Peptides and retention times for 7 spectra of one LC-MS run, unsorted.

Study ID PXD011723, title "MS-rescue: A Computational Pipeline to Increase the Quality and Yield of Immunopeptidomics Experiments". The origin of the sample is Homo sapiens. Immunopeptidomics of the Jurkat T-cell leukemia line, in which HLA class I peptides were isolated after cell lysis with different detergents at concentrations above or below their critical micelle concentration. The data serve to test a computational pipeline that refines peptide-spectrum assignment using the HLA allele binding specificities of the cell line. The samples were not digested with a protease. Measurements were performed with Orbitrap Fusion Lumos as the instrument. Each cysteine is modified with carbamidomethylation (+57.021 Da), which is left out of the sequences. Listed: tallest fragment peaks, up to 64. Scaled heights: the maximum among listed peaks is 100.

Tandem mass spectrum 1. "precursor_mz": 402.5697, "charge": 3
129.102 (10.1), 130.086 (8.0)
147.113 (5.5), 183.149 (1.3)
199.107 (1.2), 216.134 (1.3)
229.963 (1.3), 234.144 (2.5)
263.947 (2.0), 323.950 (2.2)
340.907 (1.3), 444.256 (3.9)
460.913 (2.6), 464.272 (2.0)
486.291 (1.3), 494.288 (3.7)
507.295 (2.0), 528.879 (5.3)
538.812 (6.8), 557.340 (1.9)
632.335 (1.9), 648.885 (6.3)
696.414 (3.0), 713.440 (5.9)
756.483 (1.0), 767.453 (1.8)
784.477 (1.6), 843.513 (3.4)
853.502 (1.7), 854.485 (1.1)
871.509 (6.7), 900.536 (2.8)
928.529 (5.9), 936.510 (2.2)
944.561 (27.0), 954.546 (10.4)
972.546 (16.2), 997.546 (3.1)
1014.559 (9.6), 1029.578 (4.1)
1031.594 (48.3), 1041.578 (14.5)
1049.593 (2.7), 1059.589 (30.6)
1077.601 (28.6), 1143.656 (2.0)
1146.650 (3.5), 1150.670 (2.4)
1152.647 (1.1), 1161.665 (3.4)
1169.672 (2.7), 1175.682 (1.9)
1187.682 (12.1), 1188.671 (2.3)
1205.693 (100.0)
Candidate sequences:
1. RLSSLRASTSK, 99%
Fragment assignments: 147.113 -> y1; 234.144 -> y2; 936.510 -> y9; 1049.593 -> y10; 444.256 -> b4; 557.340 -> b5; 713.440 -> b6; 784.477 -> b7; 871.509 -> b8; 1059.589 -> b10; 129.102 -> y1-H2O; 130.086 -> y1-NH3; 216.134 -> y2-H2O; 632.335 -> y6-NH3; 696.414 -> b6-NH3; 767.453 -> b7-NH3; 853.502 -> b8-H2O; 854.485 -> b8-NH3; 954.546 -> b9-H2O; 1041.578 -> b10-H2O; 756.483 -> a7; 843.513 -> a8; 1031.594 -> a10; 1205.693 -> precursor
Elution time: 24.9 minutes

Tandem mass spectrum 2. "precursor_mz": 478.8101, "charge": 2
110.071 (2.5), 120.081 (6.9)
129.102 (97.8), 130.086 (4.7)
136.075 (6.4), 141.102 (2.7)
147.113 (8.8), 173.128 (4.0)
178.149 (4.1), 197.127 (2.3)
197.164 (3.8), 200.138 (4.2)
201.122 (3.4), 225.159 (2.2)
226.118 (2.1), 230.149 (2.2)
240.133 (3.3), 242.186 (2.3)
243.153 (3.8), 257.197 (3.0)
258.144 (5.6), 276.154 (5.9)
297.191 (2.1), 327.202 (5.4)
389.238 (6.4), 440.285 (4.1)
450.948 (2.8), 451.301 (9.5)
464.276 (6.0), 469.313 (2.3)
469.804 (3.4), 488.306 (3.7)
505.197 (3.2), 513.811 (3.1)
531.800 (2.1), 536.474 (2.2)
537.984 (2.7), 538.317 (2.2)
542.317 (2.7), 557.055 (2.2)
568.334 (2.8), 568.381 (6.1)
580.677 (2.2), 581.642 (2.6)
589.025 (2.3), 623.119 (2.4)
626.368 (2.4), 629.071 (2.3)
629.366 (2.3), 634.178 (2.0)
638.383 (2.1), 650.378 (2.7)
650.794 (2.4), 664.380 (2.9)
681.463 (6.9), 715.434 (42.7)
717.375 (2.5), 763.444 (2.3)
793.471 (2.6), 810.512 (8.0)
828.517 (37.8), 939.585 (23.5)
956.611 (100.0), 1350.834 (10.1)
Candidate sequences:
1. KLGGLVIEK, 99%
Fragment assignments: 147.113 -> y1; 276.154 -> y2; 389.238 -> y3; 488.306 -> y4; 715.434 -> y7; 828.517 -> y8; 242.186 -> b2; 469.313 -> b5; 568.381 -> b6; 681.463 -> b7; 810.512 -> b8; 129.102 -> y1-H2O; 130.086 -> y1-NH3; 258.144 -> y2-H2O; 225.159 -> b2-NH3; 451.301 -> b5-H2O; 469.804 -> precursor-H2O²⁺; 956.611 -> precursor; 327.202 -> int(GGLV)
Elution time: 39.8 minutes

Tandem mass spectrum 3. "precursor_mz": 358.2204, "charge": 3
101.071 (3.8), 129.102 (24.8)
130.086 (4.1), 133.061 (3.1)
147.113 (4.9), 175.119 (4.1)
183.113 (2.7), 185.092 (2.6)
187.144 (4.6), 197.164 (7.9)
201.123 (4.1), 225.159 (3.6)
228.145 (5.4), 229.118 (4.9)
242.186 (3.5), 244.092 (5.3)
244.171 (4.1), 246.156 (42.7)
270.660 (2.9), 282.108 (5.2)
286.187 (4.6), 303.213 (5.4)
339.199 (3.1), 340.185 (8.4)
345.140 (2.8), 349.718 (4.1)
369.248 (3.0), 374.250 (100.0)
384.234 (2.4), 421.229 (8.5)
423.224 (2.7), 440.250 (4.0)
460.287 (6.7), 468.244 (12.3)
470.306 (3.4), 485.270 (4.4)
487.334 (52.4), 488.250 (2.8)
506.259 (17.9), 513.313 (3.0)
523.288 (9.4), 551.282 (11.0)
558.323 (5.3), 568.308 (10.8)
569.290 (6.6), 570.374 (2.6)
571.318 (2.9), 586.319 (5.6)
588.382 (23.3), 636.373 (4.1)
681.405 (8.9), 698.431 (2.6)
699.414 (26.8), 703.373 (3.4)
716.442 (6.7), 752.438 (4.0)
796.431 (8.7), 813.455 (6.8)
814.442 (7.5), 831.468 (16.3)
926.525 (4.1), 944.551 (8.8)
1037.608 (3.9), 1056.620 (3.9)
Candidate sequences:
1. KLDQTIARK, 99%
Fragment assignments: 147.113 -> y1; 303.213 -> y2; 374.250 -> y3; 487.334 -> y4; 244.171 -> y4²⁺; 588.382 -> y5; 716.442 -> y6; 831.468 -> y7; 944.551 -> y8; 242.186 -> b2; 485.270 -> b4; 586.319 -> b5; 129.102 -> y1-H2O; 130.086 -> y1-NH3; 286.187 -> y2-NH3; 470.306 -> y4-NH3; 570.374 -> y5-H2O; 698.431 -> y6-H2O; 349.718 -> y6-H2O²⁺; 813.455 -> y7-H2O; 814.442 -> y7-NH3; 225.159 -> b2-NH3; 339.199 -> b3-H2O; 340.185 -> b3-NH3; 468.244 -> b4-NH3; 568.308 -> b5-H2O; 569.290 -> b5-NH3; 558.323 -> a5; 201.123 -> int(LD-CO); 228.145 -> int(AR); 229.118 -> int(LD); 244.092 -> int(DQ); 345.140 -> int(DQT); 101.071 -> Imm-Q
Elution time: 24.7 minutes

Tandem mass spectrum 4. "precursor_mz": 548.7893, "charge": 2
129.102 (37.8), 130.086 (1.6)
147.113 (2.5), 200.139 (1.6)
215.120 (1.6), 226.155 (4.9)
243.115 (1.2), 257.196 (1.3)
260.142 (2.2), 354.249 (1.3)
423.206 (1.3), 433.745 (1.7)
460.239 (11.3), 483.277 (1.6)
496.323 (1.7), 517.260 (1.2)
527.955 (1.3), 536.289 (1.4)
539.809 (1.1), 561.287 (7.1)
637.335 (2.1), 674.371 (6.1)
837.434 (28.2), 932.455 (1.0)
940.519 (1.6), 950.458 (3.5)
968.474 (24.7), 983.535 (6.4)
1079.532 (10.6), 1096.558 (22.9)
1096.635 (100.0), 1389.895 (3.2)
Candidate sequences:
1. KMYLTPSEK, 99%
Fragment assignments: 147.113 -> y1; 460.239 -> y4; 561.287 -> y5; 674.371 -> y6; 837.434 -> y7; 968.474 -> y8; 260.142 -> b2; 423.206 -> b3; 536.289 -> b4; 637.335 -> b5; 950.458 -> b8; 129.102 -> y1-H2O; 130.086 -> y1-NH3; 243.115 -> b2-NH3; 932.455 -> b8-H2O
Elution time: 33.1 minutes

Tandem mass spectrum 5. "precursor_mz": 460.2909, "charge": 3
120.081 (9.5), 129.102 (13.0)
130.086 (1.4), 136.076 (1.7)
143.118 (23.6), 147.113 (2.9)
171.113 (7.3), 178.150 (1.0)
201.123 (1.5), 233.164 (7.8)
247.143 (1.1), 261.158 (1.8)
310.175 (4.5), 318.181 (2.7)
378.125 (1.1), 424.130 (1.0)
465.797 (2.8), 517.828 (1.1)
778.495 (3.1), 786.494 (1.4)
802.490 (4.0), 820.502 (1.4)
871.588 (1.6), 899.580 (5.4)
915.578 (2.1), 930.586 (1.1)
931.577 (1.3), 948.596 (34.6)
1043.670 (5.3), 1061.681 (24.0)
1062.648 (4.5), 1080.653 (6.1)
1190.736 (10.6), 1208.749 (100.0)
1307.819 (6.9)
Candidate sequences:
1. AVFLGLARKIYK, 99%
Fragment assignments: 147.113 -> y1; 310.175 -> y2; 778.495 -> y6; 948.596 -> y8; 1061.681 -> y9; 1208.749 -> y10; 1307.819 -> y11; 171.113 -> b2; 318.181 -> b3; 129.102 -> y1-H2O; 130.086 -> y1-NH3; 931.577 -> y8-NH3; 143.118 -> a2; 233.164 -> int(FL-CO); 247.143 -> int(VF); 261.158 -> int(FL); 120.081 -> Imm-F; 136.076 -> Imm-Y
Elution time: 54.4 minutes

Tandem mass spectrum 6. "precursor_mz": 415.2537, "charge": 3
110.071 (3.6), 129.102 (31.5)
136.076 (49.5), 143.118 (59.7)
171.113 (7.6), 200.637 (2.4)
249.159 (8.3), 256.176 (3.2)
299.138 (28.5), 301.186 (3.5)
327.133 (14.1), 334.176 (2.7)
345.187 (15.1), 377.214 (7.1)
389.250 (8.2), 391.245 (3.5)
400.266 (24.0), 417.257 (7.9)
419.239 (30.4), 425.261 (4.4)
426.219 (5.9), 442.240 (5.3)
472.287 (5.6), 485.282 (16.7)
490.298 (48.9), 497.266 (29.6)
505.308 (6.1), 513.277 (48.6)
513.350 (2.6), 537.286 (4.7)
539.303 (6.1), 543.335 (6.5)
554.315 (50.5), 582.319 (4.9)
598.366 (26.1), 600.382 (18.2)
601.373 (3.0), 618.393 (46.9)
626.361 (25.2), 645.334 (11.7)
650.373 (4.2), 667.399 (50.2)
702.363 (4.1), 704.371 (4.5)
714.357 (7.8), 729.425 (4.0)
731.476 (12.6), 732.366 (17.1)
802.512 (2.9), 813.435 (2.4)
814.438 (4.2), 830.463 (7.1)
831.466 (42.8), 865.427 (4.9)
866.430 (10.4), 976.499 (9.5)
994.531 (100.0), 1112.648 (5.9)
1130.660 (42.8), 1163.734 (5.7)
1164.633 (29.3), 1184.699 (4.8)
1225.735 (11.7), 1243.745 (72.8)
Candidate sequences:
1. RTSPALKTTRL, 99%
Fragment assignments: 389.250 -> y3; 490.298 -> y4; 618.393 -> y5; 731.476 -> y6; 802.512 -> y7; 345.187 -> b3; 442.240 -> b4; 513.277 -> b5; 626.361 -> b6; 1112.648 -> b10; 472.287 -> y4-H2O; 600.382 -> y5-H2O; 301.186 -> y5-NH3²⁺; 485.282 -> a5; 598.366 -> a6; 1243.745 -> precursor
Elution time: 29.9 minutes

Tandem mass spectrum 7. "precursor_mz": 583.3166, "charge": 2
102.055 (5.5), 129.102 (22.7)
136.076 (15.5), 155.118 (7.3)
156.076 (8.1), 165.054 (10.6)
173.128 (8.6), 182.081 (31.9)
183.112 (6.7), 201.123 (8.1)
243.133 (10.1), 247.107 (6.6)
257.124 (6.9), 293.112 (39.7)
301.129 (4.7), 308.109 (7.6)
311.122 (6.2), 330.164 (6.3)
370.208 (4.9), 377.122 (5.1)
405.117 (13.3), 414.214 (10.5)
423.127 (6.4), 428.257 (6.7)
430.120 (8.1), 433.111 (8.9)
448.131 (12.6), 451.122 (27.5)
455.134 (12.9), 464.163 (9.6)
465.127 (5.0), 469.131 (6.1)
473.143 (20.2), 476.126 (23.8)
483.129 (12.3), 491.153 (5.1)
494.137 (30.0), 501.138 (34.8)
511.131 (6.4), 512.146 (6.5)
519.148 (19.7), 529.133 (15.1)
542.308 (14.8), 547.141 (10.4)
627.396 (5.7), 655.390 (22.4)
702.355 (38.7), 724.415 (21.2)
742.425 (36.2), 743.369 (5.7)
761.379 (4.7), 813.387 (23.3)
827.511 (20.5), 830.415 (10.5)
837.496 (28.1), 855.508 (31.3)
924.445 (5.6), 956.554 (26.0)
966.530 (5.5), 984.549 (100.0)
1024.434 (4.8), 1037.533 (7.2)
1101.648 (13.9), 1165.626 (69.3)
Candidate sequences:
1. KIYHISLEY, 99%
Fragment assignments: 182.081 -> y1; 311.122 -> y2; 761.379 -> y6; 924.445 -> y7; 1037.533 -> y8; 542.308 -> b4; 655.390 -> b5; 742.425 -> b6; 855.508 -> b7; 428.257 -> b7²⁺; 984.549 -> b8; 293.112 -> y2-H2O; 743.369 -> y6-H2O; 724.415 -> b6-H2O; 837.496 -> b7-H2O; 966.530 -> b8-H2O; 627.396 -> a5; 827.511 -> a7; 956.554 -> a8; 1165.626 -> precursor; 330.164 -> int(SLE); 414.214 -> int(IYH); 102.055 -> Imm-E; 136.076 -> Imm-Y
Elution time: 54.5 minutes